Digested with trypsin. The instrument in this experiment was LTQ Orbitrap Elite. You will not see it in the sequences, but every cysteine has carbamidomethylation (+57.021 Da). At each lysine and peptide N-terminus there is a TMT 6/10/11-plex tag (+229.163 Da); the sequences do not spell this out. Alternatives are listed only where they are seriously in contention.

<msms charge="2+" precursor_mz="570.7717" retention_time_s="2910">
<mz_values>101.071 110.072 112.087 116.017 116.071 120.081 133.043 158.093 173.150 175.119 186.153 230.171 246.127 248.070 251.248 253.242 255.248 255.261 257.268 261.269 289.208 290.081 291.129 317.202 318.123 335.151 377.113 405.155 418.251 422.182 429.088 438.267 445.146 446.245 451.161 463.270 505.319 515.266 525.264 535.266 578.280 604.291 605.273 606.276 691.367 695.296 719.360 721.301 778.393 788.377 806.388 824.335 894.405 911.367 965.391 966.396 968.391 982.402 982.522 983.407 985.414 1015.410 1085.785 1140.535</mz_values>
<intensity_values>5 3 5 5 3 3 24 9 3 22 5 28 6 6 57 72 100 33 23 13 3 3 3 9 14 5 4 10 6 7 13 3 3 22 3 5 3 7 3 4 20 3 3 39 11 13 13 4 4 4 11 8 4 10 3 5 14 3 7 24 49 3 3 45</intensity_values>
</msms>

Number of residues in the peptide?
7 residues in total.

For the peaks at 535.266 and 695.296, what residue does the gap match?
Taking the difference yields 160.030, in agreement with cysteine (C) with carbamidomethylation, residue mass 160.031.

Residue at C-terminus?
That is arginine (R).

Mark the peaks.
175.119  y1 +R
335.151  y2 +C
422.182  y3 +S
535.266  y4 +L
695.296  y5 +C
824.335  y6 +E
317.202  b1 +S
446.245  b2 +E
606.276  b3 +C
719.360  b4 +L
806.388  b5 +S
158.093  y1-NH3
318.123  y2-NH3
405.155  y3-NH3
788.377  b5-H2O
289.208  a1
418.251  a2
578.280  a3
691.367  a4
778.393  a5
1140.535  parent
112.087  immonium R-NH3
133.043  immonium C(cam)
230.171  whole tag

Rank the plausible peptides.
SECLSCR
ID confidence: 0.99
Other candidates: none

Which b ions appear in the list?
b1, b2, b3, b4 and b5.

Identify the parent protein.
Sarcosine dehydrogenase, mitochondrial (A0A3Q2E2A2), residues 556 to 562; the same sequence is also encoded elsewhere (other genes: 1).